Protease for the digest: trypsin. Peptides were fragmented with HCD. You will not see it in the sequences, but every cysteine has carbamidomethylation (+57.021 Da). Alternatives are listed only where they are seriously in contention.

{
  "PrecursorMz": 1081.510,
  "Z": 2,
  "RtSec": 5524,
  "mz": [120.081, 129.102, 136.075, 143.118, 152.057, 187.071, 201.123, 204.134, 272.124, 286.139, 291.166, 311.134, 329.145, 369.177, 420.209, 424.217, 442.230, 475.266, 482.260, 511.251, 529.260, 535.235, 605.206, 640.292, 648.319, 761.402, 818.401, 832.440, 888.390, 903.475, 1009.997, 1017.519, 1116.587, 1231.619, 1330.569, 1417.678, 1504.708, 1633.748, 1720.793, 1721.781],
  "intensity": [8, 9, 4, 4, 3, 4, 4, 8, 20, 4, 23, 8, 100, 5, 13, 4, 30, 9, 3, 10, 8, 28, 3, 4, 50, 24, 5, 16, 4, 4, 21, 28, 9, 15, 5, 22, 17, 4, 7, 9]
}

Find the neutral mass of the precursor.
2161.005 Da, i.e. (m/z − 1.00728) × 2.

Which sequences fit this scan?
[Carbamyl]-DLGLSESGEDVNAAILDESGK
Confidence in the match: firm, 99%

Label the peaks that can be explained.
129.102 is y(1)-H2O, 187.071 is internal-GE, 201.123 is internal-LS, 204.134 is y(2), 272.124 is b(2), 291.166 is y(3), 311.134 is b(3)-H2O, 329.145 is b(3), 420.209 is y(4), 424.217 is b(4)-H2O, 442.230 is b(4), 511.251 is b(5)-H2O, 529.260 is b(5), 535.235 is y(5), 640.292 is b(6)-H2O, 648.319 is y(6), 761.402 is y(7), 832.440 is y(8), 903.475 is y(9), 1017.519 is y(10), 1116.587 is y(11), 1231.619 is y(12), 1330.569 is b(13), 1417.678 is y(14), 1504.708 is y(15), 1633.748 is y(16), 1720.793 is y(17)